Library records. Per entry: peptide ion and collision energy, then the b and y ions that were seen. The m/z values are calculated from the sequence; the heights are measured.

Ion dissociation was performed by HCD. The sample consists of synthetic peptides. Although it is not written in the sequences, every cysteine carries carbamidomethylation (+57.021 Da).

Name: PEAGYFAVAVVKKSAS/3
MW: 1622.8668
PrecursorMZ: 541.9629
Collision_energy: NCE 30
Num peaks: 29
106.0499 15 y1
177.0870 5 y2
227.1026 78 b2
264.1190 2 y3
298.1397 39 b3
310.1923 15 y6++
355.1612 10 b4
359.7265 32 y7++
392.2140 37 y4
395.2451 51 y8++
444.7793 29 y9++
480.2979 12 y10++
518.2245 37 b5
520.3090 63 y5
553.8320 22 y11++
619.3774 80 y6
635.3637 10 y12++
663.8745 29 y13++
665.2930 51 b6
699.3930 100 y14++
718.4457 56 y7
736.3301 95 b7
763.9143 44 y15++
789.4828 88 y8
835.3985 22 b8
888.5513 20 y9
906.4356 15 b9
959.5884 15 y10
1106.6569 5 y11

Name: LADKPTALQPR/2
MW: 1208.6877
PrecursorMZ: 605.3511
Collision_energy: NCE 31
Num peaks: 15
185.1284 5 b2
272.1717 4 y2
300.1554 7 b3
391.7296 7 y7++
400.2303 2 y3
428.2504 2 b4
455.7771 10 y8++
513.2905 6 y9++
548.8091 6 y10++
584.3515 3 y5
626.3508 1 b6
685.3992 5 y6
782.4519 100 y7
910.5469 4 y8
1025.5739 5 y9

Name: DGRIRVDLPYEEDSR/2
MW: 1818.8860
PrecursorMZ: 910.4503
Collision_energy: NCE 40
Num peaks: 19
173.0557 1 b2
175.1190 23 y1
262.1510 100 y2
329.1568 7 b3
377.1779 8 y3
406.7223 6 b7++
506.2205 8 y4
635.2631 2 y5
657.8437 2 b11++
697.4104 6 b6
722.3650 2 b12++
779.8784 3 b13++
798.3264 2 y6
812.4373 6 b7
852.9368 7 y14++
895.3792 12 y7
1008.4633 28 y8
1123.4902 5 y9
1222.5586 6 y10

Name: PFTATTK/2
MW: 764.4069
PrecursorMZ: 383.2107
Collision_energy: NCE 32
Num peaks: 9
147.1128 62 y1
245.1284 33 b2
248.1605 67 y2
346.1761 21 b3
349.2082 54 y3
417.2133 3 b4
420.2453 32 y4
521.2930 84 y5
668.3614 100 y6

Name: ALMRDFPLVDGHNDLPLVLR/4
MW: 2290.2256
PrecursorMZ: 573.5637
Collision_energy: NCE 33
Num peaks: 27
175.1190 27 y1
185.1284 34 b2
288.2030 17 y2
299.2078 28 y5++
367.6863 4 b6++
387.2714 38 y3
416.2127 17 b7++
500.3555 35 y4
538.8142 16 y9++
567.3250 20 y10++
587.2970 19 b5
597.4083 100 y5
624.8384 32 y11++
659.3619 4 y17+++
674.3726 41 y12++
703.0421 12 y18+++
706.3786 22 b19+++
710.4923 14 y6
730.9146 21 y13++
734.3654 89 b6
779.4410 13 y14++
791.3776 60 b14++
825.5193 14 y7
847.9196 18 b15++
939.5622 25 y8
944.5023 24 b8
1043.5707 4 b9

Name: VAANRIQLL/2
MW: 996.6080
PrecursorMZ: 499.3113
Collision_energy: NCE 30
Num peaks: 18
132.1019 13 y1
171.1128 47 b2
242.1499 11 b3
245.1860 26 y2
313.1927 2 b6++
373.2445 2 y3
377.2219 23 b7++
414.2585 1 y7++
433.7640 7 b8++
449.7771 2 y8++
512.2939 12 b5
625.3780 18 b6
642.4297 5 y5
753.4366 57 b7
756.4727 19 y6
827.5098 100 y7
866.5207 15 b8
898.5469 53 y8

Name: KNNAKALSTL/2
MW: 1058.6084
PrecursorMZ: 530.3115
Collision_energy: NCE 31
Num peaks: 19
132.1019 49 y1
233.1496 100 y2
243.1452 18 b2
314.1823 9 b6++
320.1816 17 y3
357.1881 8 b3
370.7243 9 b7++
414.2403 9 b8++
428.2252 34 b4
464.7642 22 b9++
556.3202 31 b5
627.3573 28 b6
632.3978 25 y6
703.4349 17 y7
740.4413 55 b7
817.4778 34 y8
827.4734 52 b8
928.5211 17 b9
931.5208 62 y9

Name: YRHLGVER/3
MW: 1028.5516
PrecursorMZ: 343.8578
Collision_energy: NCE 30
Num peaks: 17
175.1190 27 y1
229.1190 17 b3++
285.6610 2 b4++
287.1714 1 y5++
304.1616 14 y2
314.1717 5 b5++
320.1717 41 b2
355.7008 3 y6++
363.7059 2 b6++
403.2299 16 y3
433.7514 8 y7++
457.2306 56 b3
460.2514 100 y4
570.3147 1 b4
573.3355 15 y5
627.3362 4 b5
710.3944 1 y6

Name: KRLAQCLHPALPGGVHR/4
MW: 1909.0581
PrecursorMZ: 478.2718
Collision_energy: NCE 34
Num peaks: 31
156.5926 6 y2++
175.1190 44 y1
206.1268 3 y3++
234.6375 5 y4++
263.1483 2 y5++
311.6746 71 y6++
312.1779 43 y2
336.5238 5 b8+++
368.2166 5 y7++
368.8747 5 b9+++
379.2105 3 b6++
392.5537 19 b10+++
411.2463 6 y3
430.2484 5 b11+++
435.7525 5 b7++
452.2616 4 y9++
468.2677 27 y4
504.2820 100 b8++
525.2892 83 y5
552.8084 13 b9++
579.3228 2 b16+++
588.3270 67 b10++
622.3420 81 y6
644.8690 39 b11++
735.4260 7 y7
750.4168 5 b14++
757.4138 2 b6
806.4631 3 y8
870.4978 9 b7
903.5159 3 y9
1007.5567 7 b8

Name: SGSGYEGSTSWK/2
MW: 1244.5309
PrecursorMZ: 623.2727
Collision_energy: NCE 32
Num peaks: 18
145.0608 45 b2
147.1128 20 y1
232.0928 17 b3
289.1143 11 b4
333.1921 25 y2
420.2242 24 y3
452.1776 7 b5
479.2193 7 y8++
521.2719 15 y4
551.2460 2 y10++
581.2202 2 b6
608.3038 14 y5
665.3253 100 y6
794.3679 100 y7
957.4312 34 y8
1014.4527 43 y9
1101.4847 14 y10
1158.5062 4 y11